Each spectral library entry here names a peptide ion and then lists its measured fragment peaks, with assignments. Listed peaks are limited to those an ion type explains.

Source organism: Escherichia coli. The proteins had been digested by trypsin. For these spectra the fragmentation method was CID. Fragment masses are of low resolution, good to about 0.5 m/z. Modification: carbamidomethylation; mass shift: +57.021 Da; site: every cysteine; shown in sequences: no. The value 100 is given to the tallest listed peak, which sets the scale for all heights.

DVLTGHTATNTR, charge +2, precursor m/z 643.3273
391.76 17 "y7-H2O^2"; 400.86 15 "y7^2"; 429.22 12 "b4 or y8^2"; 479.75 36 "y9^2";
491.17 15 "y4"; 536.33 65 "y10^2"; 562.19 24 "y5"; 576.88 13 "y11-H2O^2";
585.85 44 "y11^2"; 595.25 12 "a6"; 623.23 19 "b6"; 634.14 100 "precursor-H2O^2";
663.25 51 "y6"; 724.25 12 "b7"; 800.28 32 "y7"; 857.32 56 "y8";
858.35 15 "y8 isotope"; 958.33 45 "y9"
Certainty: very strong, 99%

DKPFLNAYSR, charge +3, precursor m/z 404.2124
136.05 16 "immonium Y"; 175.13 16 "y1"; 262.08 48 "y2"; 301.23 15 "b5^2";
305.77 52 "y5^2"; 358.10 59 "b6^2"; 362.13 15 "y6^2"; 384.86 19 "b7-H2O^2";
393.76 100 "b7^2"; 398.12 73 "precursor-H2O^3"; 425.12 66 "y3"; 484.21 19 "y8^2";
496.16 36 "y4"; 601.24 27 "b5"; 610.21 20 "y5"
Certainty: very strong, 99%